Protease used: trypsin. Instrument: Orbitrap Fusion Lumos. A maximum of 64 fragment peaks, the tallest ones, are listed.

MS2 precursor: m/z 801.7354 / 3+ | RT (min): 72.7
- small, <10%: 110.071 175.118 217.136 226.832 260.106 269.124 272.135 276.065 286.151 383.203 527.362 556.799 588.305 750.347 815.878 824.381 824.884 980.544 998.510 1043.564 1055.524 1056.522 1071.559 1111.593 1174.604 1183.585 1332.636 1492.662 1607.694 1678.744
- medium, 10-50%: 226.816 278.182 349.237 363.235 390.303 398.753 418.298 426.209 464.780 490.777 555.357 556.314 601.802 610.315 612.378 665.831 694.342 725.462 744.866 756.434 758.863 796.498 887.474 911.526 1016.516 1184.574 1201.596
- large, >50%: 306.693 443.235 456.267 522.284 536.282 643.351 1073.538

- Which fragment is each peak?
  110.071 is H immonium, 175.118 is y1, 260.106 is int(MQ), 269.124 is int(PGN), 272.135 is y2-NH3, 276.065 is int(DC(cam)), 278.182 is b2^2+, 306.693 is b3^2+, 363.235 is b4^2+, 390.303 is a1, 398.753 is b5^2+, 418.298 is b1, 426.209 is y4-NH3, 443.235 is y4, 456.267 is b6^2+, 527.362 is a2, 536.282 is b7^2+, 555.357 is b2, 556.314 is y5, 601.802 is b8^2+, 612.378 is b3, 643.351 is y6, 665.831 is b9^2+, 694.342 is b10^2+, 725.462 is b4, 750.347 is b11-NH3^2+, 756.434 is y7, 758.863 is b11^2+, 796.498 is b5, 815.878 is b12-NH3^2+, 824.381 is b12^2+, 824.884 is b12^2+ M+1, 887.474 is y8, 911.526 is b6, 998.510 is y9-H2O, 1016.516 is y9, 1043.564 is a7, 1055.524 is y10-H2O, 1056.522 is y10-NH3, 1071.559 is b7, 1073.538 is y10, 1183.585 is y11-H2O, 1201.596 is y11, 1332.636 is y12, 1492.662 is y13, 1607.694 is y14, 1678.744 is y15

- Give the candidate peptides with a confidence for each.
    (tmtpro)-IHGLADC(cam)MQGEMISLPGNR (99%)